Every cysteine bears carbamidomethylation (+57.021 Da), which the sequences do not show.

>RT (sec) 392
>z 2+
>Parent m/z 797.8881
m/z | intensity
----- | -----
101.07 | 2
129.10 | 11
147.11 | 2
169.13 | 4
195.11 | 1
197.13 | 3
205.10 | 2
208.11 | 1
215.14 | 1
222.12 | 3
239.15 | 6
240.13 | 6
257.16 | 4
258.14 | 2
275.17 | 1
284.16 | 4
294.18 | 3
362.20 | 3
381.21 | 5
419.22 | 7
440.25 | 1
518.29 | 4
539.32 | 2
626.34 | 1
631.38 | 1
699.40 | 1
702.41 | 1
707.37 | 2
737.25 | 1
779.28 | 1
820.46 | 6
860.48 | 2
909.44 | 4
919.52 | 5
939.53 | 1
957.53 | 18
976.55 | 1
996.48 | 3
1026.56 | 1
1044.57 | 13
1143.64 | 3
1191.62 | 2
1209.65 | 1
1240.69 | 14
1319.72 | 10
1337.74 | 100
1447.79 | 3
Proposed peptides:
1. ELENLSPEEAAHQK 90%
Chemical formula: C67H107N19O26 | Mass error: -1.1 ppm | Share of listed intensity explained: 11% | Bonds covered: 4 of 13 | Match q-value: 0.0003 | Order taken from the database: E1-L5, P7-H12
Peak annotations: 129.10 [y1-H2O], 257.16 [y2-H2O], 909.44 [y8], 996.48 [y9], 147.11 [y1], 258.14 [y2-NH3], 101.07 [imm(Q)], 215.14 [a2], 275.17 [y2]

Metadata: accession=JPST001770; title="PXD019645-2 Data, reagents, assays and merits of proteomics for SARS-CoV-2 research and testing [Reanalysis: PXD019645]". Enzyme: trypsin. Instrument of acquisition: Orbitrap Fusion Lumos.